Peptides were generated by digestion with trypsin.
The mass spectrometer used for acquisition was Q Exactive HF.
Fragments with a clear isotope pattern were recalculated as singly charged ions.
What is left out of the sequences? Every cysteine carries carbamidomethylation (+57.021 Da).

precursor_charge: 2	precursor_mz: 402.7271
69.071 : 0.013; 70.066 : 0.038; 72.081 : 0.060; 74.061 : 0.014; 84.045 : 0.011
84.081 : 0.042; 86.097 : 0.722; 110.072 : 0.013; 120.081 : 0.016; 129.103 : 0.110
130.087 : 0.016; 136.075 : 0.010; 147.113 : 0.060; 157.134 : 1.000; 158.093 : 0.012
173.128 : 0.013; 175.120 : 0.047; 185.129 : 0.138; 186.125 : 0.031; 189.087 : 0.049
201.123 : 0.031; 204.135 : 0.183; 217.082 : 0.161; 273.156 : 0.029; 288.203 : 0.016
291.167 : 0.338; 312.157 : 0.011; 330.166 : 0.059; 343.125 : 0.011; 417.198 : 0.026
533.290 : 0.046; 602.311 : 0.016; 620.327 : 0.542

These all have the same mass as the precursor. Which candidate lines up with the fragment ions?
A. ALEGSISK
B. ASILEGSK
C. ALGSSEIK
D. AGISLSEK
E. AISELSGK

AISELSGK, labeled E. b and y ions matched in the spectrum: 3 for A, 3 for B, 3 for C, 1 for D and 6 for E.

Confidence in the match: secure, 98%
Interpreted peaks:
| m/z | ion |
|---|---|
| 84.05 | Imm-E-H2O |
| 84.08 | Imm-K-NH3 |
| 86.10 | Imm-L/I |
| 129.10 | y1-H2O |
| 130.09 | y1-NH3 |
| 147.11 | y1 |
| 157.13 | a2 |
| 173.13 | int IS-CO |
| 185.13 | b2 |
| 186.13 | y2-H2O |
| 189.09 | int SE-CO |
| 201.12 | int IS |
| 204.14 | y2 |
| 217.08 | int SE |
| 273.16 | y3-H2O |
| 291.17 | y3 |
| 312.16 | int ISE-H2O |
| 330.17 | int ISE |
| 417.20 | int SELS |
| 533.29 | y5 |
| 602.31 | y6-H2O |
| 620.33 | y6 |